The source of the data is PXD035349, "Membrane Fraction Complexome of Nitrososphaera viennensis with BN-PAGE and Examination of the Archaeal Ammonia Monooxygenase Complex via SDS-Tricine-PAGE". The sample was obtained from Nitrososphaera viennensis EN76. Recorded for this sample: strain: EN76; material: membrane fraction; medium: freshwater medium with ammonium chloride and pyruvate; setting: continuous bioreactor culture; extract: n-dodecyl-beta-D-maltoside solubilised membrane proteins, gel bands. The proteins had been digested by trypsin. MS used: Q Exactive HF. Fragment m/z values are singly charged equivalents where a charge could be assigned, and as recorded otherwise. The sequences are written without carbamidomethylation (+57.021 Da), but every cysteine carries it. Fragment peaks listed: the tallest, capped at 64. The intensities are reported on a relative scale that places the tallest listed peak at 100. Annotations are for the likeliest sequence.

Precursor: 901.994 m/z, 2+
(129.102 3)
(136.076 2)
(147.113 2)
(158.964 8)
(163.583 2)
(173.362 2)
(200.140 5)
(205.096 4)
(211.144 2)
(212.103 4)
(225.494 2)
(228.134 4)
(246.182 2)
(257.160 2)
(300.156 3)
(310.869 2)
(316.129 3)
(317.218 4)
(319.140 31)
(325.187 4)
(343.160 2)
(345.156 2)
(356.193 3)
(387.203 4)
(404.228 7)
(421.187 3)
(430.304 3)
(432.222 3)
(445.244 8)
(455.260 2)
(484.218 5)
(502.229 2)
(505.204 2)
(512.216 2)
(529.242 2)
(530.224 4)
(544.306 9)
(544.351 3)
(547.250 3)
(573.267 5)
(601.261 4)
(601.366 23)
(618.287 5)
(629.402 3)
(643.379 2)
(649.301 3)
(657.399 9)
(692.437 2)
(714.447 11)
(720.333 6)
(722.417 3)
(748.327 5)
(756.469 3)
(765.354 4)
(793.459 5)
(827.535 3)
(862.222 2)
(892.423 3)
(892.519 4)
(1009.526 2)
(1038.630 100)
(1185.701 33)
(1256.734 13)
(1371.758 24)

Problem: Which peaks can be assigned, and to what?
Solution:
147.11 y1 +K
246.18 y2 +V
317.22 y3 +A
430.30 y4 +L
544.35 y6 +GG
601.37 y7 +G
714.45 y8 +L
827.54 y9 +L
1038.63 y11 +PN
1185.70 y12 +F
1256.73 y13 +A
1371.76 y14 +D
205.10 b2 +FG
319.14 b3 +N
432.22 b4 +I
547.25 b5 +D
618.29 b6 +A
765.35 b7 +F
129.10 y1-H2O
529.24 b5-H2O
530.22 b5-NH3
601.26 b6-NH3
748.33 b7-NH3
404.23 a4
200.14 internal-NI-CO
212.10 internal-PN
228.13 internal-NI
300.16 internal-IDA
325.19 internal-PNL
343.16 internal-NID

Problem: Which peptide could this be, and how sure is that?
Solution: FGNIDAFPNLLGGGLAVK
Confidence in the match: 99%

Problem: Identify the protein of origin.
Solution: Heat shock protein Hsp20 (hsp20-4, A0A060HNB5), residues 83 to 100.

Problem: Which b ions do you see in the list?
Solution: b2, b3, b4, b5, b6 and b7.